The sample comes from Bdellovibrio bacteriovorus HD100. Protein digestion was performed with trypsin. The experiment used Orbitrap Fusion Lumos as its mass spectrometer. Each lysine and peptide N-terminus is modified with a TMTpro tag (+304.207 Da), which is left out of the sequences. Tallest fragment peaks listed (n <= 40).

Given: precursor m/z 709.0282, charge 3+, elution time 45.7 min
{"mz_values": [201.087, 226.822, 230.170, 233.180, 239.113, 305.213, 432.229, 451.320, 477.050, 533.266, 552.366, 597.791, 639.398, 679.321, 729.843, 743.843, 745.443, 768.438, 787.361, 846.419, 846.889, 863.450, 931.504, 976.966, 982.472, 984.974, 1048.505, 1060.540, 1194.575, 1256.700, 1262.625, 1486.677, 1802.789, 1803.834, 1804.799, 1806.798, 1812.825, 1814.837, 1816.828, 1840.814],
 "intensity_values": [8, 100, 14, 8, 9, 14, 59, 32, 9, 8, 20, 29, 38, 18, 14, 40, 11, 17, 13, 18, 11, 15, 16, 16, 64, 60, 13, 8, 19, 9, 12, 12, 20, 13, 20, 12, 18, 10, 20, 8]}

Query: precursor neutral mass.
That works out to 2124.063 Da: (m/z − 1.00728) × 3.

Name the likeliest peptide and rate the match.
ATRDDMAEYESTK - 99%

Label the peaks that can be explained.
[(201.087, "internal AE"), (305.213, "intact tag"), (432.229, "b5^2"), (451.320, "y1"), (533.266, "b7^2"), (552.366, "y2"), (597.791, "b8^2"), (639.398, "y3"), (679.321, "b9^2"), (743.843, "b10^2"), (768.438, "y4"), (787.361, "b11^2"), (846.419, "b5-NH3"), (863.450, "b5"), (931.504, "y5"), (1048.505, "b7-NH3"), (1060.540, "y6"), (1194.575, "b8"), (1262.625, "y8"), (1486.677, "b10")]

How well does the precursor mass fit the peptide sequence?
The error is -1.2 ppm, given a calculated m/z of 709.0291.

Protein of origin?
Lipoprotein (Bd0193, Q6MR99), residues 415 to 427.